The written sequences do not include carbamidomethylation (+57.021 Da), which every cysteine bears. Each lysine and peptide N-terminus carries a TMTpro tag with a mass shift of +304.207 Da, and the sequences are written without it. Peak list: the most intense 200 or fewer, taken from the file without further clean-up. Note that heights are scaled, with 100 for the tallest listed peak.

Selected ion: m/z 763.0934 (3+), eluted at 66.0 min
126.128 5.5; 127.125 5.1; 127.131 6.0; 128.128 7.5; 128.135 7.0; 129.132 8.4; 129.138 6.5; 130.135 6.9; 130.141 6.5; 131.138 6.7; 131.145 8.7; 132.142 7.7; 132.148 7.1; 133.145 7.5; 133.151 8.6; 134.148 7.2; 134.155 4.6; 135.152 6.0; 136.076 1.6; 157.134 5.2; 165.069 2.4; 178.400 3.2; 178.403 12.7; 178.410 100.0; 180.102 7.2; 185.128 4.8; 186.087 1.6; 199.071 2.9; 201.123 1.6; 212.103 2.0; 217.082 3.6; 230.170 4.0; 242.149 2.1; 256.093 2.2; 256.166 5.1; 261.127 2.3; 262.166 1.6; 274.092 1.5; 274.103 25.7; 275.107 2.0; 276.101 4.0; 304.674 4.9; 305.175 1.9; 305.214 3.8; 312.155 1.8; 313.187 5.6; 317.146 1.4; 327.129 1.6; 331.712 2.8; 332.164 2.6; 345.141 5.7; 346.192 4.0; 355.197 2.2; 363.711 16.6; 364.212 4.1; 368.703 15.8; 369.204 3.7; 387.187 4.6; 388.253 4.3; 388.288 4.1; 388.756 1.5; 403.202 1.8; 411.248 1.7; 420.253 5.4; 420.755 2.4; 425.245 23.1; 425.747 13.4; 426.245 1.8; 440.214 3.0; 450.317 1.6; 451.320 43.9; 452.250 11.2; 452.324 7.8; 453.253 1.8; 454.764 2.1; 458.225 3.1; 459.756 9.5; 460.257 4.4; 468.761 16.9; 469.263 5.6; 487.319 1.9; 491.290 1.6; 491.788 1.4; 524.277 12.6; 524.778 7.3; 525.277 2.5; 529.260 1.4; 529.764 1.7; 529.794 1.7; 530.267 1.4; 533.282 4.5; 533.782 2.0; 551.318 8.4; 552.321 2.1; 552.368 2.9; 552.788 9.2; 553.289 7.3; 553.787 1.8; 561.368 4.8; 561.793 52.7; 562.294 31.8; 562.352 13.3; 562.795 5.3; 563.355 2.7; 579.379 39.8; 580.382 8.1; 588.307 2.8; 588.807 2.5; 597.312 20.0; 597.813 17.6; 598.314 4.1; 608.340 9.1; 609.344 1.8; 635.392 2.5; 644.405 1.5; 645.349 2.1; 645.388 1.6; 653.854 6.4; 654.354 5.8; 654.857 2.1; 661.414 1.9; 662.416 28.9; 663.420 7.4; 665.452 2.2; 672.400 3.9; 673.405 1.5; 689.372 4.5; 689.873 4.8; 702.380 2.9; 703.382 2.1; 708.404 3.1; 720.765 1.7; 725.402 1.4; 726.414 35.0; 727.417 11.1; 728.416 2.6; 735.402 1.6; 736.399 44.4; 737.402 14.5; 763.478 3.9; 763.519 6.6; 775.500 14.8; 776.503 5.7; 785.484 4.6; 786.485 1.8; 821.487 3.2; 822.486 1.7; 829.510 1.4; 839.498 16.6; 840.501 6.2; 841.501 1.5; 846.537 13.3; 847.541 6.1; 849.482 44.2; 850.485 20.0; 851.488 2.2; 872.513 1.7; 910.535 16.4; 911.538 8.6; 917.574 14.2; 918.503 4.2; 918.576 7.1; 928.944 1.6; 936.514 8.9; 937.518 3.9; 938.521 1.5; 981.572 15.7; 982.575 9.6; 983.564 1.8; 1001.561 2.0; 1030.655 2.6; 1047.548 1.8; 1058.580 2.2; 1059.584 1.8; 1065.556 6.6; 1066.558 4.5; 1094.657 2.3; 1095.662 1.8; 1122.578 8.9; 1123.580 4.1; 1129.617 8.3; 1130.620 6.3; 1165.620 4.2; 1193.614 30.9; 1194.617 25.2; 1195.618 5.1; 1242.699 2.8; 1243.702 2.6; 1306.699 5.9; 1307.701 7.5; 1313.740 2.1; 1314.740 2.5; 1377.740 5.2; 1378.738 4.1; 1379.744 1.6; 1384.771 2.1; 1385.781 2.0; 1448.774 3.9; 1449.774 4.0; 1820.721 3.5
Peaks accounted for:
m/z 451.320: y1+
m/z 579.379: y2+
m/z 726.414: y3+
m/z 363.711: y3++
m/z 839.498: y4+
m/z 420.253: y4++
m/z 910.535: y5+
m/z 981.572: y6+
m/z 491.290: y6++
m/z 1094.657: y7+
m/z 452.250: b1+
m/z 551.318: b2+
m/z 608.340: b3+
m/z 736.399: b4+
m/z 849.482: b5+
m/z 936.514: b6+
m/z 1065.556: b7+
m/z 1122.578: b8+
m/z 1193.614: b9+
m/z 1306.699: b10+
m/z 1377.740: b11+
m/z 1448.774: b12+
m/z 561.368: y2-H2O+
m/z 562.352: y2-NH3+
m/z 662.416: y3-CH4SO+
m/z 708.404: y3-H2O+
m/z 331.712: y3-CH4SO++
m/z 355.197: y3-NH3++
m/z 775.500: y4-CH4SO+
m/z 821.487: y4-H2O+
m/z 388.253: y4-CH4SO++
m/z 846.537: y5-CH4SO+
m/z 917.574: y6-CH4SO+
m/z 1030.655: y7-CH4SO+
m/z 487.319: b2-CH4SO+
m/z 672.400: b4-CH4SO+
m/z 785.484: b5-CH4SO+
m/z 872.513: b6-CH4SO+
m/z 1001.561: b7-CH4SO+
m/z 1047.548: b7-H2O+
m/z 1058.580: b8-CH4SO+
m/z 1129.617: b9-CH4SO+
m/z 1242.699: b10-CH4SO+
m/z 1313.740: b11-CH4SO+
m/z 1384.771: b12-CH4SO+
m/z 1165.620: a9+
m/z 157.134: internal-AI-CO
m/z 185.128: internal-AI
m/z 186.087: internal-GQ
m/z 199.071: internal-SE-H2O
m/z 201.123: internal-LS
m/z 217.082: internal-SE
m/z 242.149: internal-QL
m/z 256.093: internal-SEG-H2O
m/z 256.166: internal-AIA
m/z 261.127: internal-IM(+15.99)
m/z 274.103: internal-SEG
m/z 276.101: internal-M(+15.99)Q
m/z 313.187: internal-GAIA
m/z 332.164: internal-AIM(+15.99)
m/z 345.141: internal-SEGA
m/z 387.187: internal-LSEG
m/z 403.202: internal-AAIM(+15.99)
m/z 458.225: internal-QLSE
m/z 305.214: whole tag
m/z 126.128: reporter ion
m/z 127.125: reporter ion
m/z 127.131: reporter ion
m/z 128.128: reporter ion
m/z 128.135: reporter ion
m/z 129.132: reporter ion
m/z 129.138: reporter ion
m/z 130.135: reporter ion
m/z 130.141: reporter ion
m/z 131.138: reporter ion
m/z 131.145: reporter ion
m/z 132.142: reporter ion
m/z 132.148: reporter ion
m/z 133.145: reporter ion
m/z 133.151: reporter ion
m/z 134.148: reporter ion
m/z 134.155: reporter ion
m/z 135.152: reporter ion
m/z 275.107: internal-SEG isotope
m/z 364.212: y3++ isotope
m/z 388.756: y4-CH4SO++ isotope
m/z 420.755: y4++ isotope
m/z 452.324: y1+ isotope
m/z 453.253: b1+ isotope
m/z 491.788: y6++ isotope
m/z 552.321: b2+ isotope
m/z 563.355: y2-NH3+ isotope
m/z 580.382: y2+ isotope
m/z 609.344: b3+ isotope
m/z 663.420: y3-CH4SO+ isotope
m/z 673.405: b4-CH4SO+ isotope
m/z 727.417: y3+ isotope
m/z 728.416: y3+ 2nd isotope
m/z 737.402: b4+ isotope
m/z 776.503: y4-CH4SO+ isotope
m/z 786.485: b5-CH4SO+ isotope
m/z 822.486: y4-H2O+ isotope
m/z 840.501: y4+ isotope
m/z 841.501: y4+ 2nd isotope
m/z 847.541: y5-CH4SO+ isotope
m/z 850.485: b5+ isotope
m/z 851.488: b5+ 2nd isotope
m/z 911.538: y5+ isotope
m/z 918.576: y6-CH4SO+ isotope
m/z 937.518: b6+ isotope
m/z 938.521: b6+ 2nd isotope
m/z 982.575: y6+ isotope
m/z 1059.584: b8-CH4SO+ isotope
m/z 1066.558: b7+ isotope
m/z 1095.662: y7+ isotope
m/z 1123.580: b8+ isotope
m/z 1130.620: b9-CH4SO+ isotope
m/z 1194.617: b9+ isotope
m/z 1195.618: b9+ 2nd isotope
m/z 1243.702: b10-CH4SO+ isotope
m/z 1307.701: b10+ isotope
m/z 1314.740: b11-CH4SO+ isotope
m/z 1378.738: b11+ isotope
m/z 1379.744: b11+ 2nd isotope
m/z 1385.781: b12-CH4SO+ isotope
m/z 1449.774: b12+ isotope
Putative peptide: M(+15.99)VGQLSEGAIAAIM(+15.99)QK, 99%
Calculated mass: 2286.2573 Da; Backbone bonds with an ion: 15 of 15; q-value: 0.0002; Species: Homo sapiens; Precursor neutral mass: 2286.258 Da; Order not shown by the fragments: none

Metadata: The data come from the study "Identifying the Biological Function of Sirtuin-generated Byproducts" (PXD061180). Organism of origin: Homo sapiens. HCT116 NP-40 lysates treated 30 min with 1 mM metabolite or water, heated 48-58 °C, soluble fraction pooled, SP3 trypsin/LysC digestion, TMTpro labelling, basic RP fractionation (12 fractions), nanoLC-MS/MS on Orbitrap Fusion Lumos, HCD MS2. Sample conditions: strain: HCT116; material: cell lysate; extract: soluble fraction after 48-58 °C heat gradient; multiplexed treatments: water control, O-acetyl-ADP-ribose, ADP-ribose, nicotinamide, NAD, AMP (1 mM each). Cleaved with trypsin. The spectra come from Orbitrap Fusion Lumos, and fragmentation was by HCD.